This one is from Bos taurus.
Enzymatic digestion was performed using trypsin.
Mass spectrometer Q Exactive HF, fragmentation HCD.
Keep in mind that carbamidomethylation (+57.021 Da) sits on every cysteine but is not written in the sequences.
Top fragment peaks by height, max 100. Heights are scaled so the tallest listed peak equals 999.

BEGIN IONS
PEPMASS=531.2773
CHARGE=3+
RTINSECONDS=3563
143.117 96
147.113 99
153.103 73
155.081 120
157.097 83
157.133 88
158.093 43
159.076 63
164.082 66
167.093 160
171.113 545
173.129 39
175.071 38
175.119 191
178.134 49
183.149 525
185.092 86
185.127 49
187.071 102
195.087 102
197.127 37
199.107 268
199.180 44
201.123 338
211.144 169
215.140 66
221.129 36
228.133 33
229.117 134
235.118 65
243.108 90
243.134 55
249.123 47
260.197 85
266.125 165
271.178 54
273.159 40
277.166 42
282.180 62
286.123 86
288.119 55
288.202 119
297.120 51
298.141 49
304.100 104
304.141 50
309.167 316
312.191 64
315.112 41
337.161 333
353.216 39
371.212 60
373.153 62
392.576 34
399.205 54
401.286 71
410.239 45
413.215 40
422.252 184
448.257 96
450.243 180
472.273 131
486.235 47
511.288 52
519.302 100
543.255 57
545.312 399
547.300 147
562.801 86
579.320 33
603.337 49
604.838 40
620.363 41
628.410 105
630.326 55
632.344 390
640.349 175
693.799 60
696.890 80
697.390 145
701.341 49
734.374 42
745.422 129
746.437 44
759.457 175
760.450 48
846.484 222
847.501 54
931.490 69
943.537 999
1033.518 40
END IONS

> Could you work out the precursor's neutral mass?
M = (m/z − 1.00728) × 3 = 1590.810 Da.

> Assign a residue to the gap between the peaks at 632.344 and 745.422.
The separation is 113.078, consistent with leucine or isoleucine (L/I) at residue mass 113.084.

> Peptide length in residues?
A total of 16 residues.

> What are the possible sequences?
VANGAFTGEISPGMIK
Posterior probability: 99%
Competing matches: none

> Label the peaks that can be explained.
171.113: b2 | 545.312: y5 | 632.344: y6 | 745.422: y7 | 147.113: y1 | 143.117: a2 | 448.257: y4 | 260.197: y2 | 153.103: b2-H2O | 931.490: y9 | 543.255: b6-NH3 | 273.159: y5++ | 413.215: b5

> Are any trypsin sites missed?
Zero missed sites.

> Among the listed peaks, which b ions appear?
b2 and b5.

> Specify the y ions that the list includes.
y1, y2, y4, y5, y6, y7 and y9.